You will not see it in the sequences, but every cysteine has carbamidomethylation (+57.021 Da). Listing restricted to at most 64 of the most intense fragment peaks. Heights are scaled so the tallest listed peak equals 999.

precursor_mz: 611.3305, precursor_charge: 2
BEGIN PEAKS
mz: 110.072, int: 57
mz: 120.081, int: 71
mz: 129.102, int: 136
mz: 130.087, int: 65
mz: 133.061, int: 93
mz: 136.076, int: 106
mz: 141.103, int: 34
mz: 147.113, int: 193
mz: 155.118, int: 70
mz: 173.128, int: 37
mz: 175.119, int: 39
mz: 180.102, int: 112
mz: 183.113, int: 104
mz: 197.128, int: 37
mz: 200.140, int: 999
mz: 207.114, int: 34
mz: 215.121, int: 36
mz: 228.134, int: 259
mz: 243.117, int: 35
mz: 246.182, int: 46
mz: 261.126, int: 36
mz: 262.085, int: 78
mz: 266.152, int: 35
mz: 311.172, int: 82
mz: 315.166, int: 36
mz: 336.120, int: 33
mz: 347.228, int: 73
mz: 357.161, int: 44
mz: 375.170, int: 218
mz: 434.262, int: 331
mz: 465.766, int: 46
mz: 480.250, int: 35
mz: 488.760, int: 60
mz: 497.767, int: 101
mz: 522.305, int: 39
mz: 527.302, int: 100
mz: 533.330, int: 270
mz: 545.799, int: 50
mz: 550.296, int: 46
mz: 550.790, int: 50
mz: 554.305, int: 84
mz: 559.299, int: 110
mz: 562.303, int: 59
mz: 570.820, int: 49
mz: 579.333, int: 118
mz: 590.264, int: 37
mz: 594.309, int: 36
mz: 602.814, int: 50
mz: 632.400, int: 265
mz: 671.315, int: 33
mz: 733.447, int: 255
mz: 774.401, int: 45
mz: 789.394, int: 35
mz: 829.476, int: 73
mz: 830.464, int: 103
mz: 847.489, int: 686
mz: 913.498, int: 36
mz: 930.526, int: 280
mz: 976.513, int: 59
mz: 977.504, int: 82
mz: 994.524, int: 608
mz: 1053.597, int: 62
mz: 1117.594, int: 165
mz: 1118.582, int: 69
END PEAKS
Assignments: 147.11 (y1); 246.18 (y2); 347.23 (y3); 434.26 (y4); 533.33 (y5); 632.40 (y6); 733.45 (y7); 847.49 (y8); 994.52 (y9); 497.77 (y9^2+); 554.31 (y10^2+); 228.13 (b2); 375.17 (b3); 590.26 (b5); 129.10 (y1-H2O); 130.09 (y1-NH3); 829.48 (y8-H2O); 830.46 (y8-NH3); 930.53 (y9-CH4SO); 976.51 (y9-H2O); 977.50 (y9-NH3); 465.77 (y9-CH4SO^2+); 488.76 (y9-H2O^2+); 522.31 (y10-CH4SO^2+); 545.80 (y10-NH3^2+); 311.17 (b3-CH4SO); 357.16 (b3-H2O); 671.32 (b6-H2O); 200.14 (a2); 579.33 (parent-CH4SO^2+); 602.81 (parent-NH3^2+); 261.13 (LM(ox) internal); 262.09 (M(ox)N internal); 315.17 (NTV internal)
Candidate: NLM(ox)NTVVSTVK 99%
Modifications: oxidation on M3 | Molecular formula: C51H92N14O18S | Calculated mass: 1220.6435 Da | Bonds covered: 10 of 10 | Observed mass: 1220.646 Da | Residues the ladder does not order: none

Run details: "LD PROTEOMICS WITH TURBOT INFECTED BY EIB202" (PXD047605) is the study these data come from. Organism of origin: Scophthalmus maximus. Sample conditions: material: liver lipid droplets; time: 48 hours post-injection; treatment: PBS injection (control). Peptides were produced with trypsin as the protease. Spectra were acquired by HCD fragmentation; the instrument was Q Exactive HF.